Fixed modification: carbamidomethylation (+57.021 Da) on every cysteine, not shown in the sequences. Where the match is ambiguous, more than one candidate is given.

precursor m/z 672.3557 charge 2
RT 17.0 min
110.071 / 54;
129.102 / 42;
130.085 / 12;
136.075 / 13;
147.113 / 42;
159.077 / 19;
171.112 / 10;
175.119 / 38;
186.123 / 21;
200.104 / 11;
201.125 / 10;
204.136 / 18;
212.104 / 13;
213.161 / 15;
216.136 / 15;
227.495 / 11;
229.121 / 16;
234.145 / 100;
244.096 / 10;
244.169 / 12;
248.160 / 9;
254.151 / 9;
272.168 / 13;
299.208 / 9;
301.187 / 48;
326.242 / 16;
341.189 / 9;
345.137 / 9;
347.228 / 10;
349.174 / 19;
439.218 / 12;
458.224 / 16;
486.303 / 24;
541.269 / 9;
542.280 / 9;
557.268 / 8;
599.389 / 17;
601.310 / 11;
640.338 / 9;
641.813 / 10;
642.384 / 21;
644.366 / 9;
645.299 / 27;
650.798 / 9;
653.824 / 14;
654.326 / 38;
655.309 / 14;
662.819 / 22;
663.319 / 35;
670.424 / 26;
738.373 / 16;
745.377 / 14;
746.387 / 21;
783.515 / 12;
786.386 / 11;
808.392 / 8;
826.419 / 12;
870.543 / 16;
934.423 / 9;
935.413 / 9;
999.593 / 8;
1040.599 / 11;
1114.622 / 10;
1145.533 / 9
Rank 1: ASADESLALGKPGK
How sure: 90%
Precursor mass error: -9.2 ppm
Explained intensity: 30%
Bond coverage: 11 of 13
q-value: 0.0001
Order not fixed by the main ion series: A1-S2, G10-K11
Peak labels: 129.102 y1-H2O; 130.085 y1-NH3; 147.113 y1; 159.077 b2; 186.123 y2-H2O; 204.136 y2; 212.104 b3-H2O; 299.208 int. LGK; 301.187 y3; 345.137 b4; 486.303 y5; 599.389 y6; 670.424 y7; 783.515 y8; 870.543 y9; 999.593 y10; 1114.622 y11

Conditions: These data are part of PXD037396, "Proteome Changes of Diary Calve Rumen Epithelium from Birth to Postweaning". The analysed material came from Bos taurus. The sample: strain: Holstein; material: rumen epithelium. Digestion of the proteins employed trypsin. Which instrument and fragmentation? Q Exactive HF and HCD.